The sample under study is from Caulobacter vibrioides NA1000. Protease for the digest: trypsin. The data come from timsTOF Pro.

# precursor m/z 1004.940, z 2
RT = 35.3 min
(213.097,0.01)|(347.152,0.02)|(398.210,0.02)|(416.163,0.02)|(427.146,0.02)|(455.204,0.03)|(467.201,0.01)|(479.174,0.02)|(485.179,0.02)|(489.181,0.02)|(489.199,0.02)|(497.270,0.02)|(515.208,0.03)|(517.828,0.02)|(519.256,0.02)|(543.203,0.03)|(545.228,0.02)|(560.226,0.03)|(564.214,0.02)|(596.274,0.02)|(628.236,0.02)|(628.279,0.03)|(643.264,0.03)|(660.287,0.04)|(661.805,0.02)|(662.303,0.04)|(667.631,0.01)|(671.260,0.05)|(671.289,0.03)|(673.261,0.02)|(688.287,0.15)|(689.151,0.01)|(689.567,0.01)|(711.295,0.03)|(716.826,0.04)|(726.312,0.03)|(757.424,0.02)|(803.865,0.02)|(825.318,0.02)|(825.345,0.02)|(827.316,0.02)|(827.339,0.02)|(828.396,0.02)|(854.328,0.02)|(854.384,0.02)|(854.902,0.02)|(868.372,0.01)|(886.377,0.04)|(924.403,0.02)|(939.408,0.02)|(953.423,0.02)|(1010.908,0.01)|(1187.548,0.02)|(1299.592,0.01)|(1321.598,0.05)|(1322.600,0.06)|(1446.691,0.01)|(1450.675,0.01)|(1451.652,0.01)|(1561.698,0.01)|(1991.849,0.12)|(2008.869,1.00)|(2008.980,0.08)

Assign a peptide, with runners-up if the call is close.
1. MGWNAQPTAQVNFDNC(cam)R (confidence 0.99)

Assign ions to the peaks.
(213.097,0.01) ?|(347.152,0.02) a3|(398.210,0.02) ?|(416.163,0.02) ?|(427.146,0.02) ?|(455.204,0.03) ?|(467.201,0.01) ?|(479.174,0.02) ?|(485.179,0.02) ?|(489.181,0.02) ?|(489.199,0.02) b4|(497.270,0.02) ?|(515.208,0.03) ?|(517.828,0.02) ?|(519.256,0.02) ?|(543.203,0.03) b5-NH3|(545.228,0.02) ?|(560.226,0.03) b5|(564.214,0.02) y4|(596.274,0.02) ?|(628.236,0.02) ?|(628.279,0.03) ?|(643.264,0.03) ?|(660.287,0.04) a6|(661.805,0.02) ?|(662.303,0.04) ?|(667.631,0.01) ?|(671.260,0.05) b6-NH3|(671.289,0.03) ?|(673.261,0.02) ?|(688.287,0.15) b6|(689.151,0.01) ?|(689.567,0.01) ?|(711.295,0.03) y5|(716.826,0.04) y12-NH3++|(726.312,0.03) ?|(757.424,0.02) ?|(803.865,0.02) ?|(825.318,0.02) y6|(825.345,0.02) ?|(827.316,0.02) ?|(827.339,0.02) ?|(828.396,0.02) ?|(854.328,0.02) ?|(854.384,0.02) ?|(854.902,0.02) ?|(868.372,0.01) b8-H2O|(886.377,0.04) b8|(924.403,0.02) y7|(939.408,0.02) y16++|(953.423,0.02) ?|(1010.908,0.01) ?|(1187.548,0.02) ?|(1299.592,0.01) ?|(1321.598,0.05) y11|(1322.600,0.06) y11 isotope|(1446.691,0.01) ?|(1450.675,0.01) ?|(1451.652,0.01) ?|(1561.698,0.01) ?|(1991.849,0.12) ?|(2008.869,1.00) p|(2008.980,0.08) ?

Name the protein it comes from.
Acyl-CoA dehydrogenase, short-chain specific (CCNA_01412, A0A0H3C6G8), residues 202 to 218.

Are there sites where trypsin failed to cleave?
There are none.

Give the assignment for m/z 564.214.
m/z 564.214 corresponds to y4, i.e. the last 4 residues (DNCR), charge 1+.